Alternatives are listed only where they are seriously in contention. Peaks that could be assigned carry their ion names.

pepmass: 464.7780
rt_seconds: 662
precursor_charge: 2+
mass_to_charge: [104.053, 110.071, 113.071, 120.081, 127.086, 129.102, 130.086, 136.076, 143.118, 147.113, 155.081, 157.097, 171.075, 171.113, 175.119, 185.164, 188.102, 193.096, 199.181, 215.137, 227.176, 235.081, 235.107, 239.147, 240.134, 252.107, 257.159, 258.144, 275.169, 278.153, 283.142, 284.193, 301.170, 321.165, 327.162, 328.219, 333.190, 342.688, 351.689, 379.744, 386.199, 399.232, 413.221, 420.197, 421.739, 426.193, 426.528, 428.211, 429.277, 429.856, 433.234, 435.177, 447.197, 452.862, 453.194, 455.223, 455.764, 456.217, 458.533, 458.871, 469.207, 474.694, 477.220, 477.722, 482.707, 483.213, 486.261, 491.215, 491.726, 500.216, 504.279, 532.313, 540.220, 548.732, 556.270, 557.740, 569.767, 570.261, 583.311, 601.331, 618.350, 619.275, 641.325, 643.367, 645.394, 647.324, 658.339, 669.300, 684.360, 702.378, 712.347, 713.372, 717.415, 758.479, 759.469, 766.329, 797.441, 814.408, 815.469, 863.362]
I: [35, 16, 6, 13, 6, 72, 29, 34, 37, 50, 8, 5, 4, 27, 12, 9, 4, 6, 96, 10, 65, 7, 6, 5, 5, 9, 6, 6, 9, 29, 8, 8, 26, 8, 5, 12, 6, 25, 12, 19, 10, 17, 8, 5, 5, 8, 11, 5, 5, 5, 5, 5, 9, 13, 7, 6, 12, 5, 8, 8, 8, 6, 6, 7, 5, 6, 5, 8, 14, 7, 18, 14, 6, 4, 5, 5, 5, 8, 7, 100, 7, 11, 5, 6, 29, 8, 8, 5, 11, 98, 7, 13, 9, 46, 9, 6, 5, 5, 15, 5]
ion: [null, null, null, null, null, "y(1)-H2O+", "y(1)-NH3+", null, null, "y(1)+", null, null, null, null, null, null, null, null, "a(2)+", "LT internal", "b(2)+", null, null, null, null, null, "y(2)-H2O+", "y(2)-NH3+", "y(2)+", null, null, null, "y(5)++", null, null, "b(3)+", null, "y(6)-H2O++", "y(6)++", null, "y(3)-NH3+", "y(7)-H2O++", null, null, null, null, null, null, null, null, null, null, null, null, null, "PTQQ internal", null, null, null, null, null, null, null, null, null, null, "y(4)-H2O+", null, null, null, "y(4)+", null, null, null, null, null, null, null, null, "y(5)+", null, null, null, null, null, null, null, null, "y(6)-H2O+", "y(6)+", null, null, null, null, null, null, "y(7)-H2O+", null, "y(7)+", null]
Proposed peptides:
- LLTPTQQK - secure
Mods: none; Theoretical neutral mass: 927.5389 Da; Error: +2.7 ppm; Backbone bonds with an ion: 6 of 7; Organism: Cellulophaga lytica; Stretches of unproven order: T5-Q6

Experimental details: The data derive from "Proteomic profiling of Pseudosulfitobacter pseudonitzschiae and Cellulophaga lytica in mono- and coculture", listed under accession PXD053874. Organisms in this study: Cellulophaga lytica and Pseudosulfitobacter pseudonitzschiae. Experimental condition: material: cells from agar colonies; medium: RMAR agar (1.2% agar). Protein digestion was performed with trypsin. Setup: Orbitrap Exploris 480, HCD.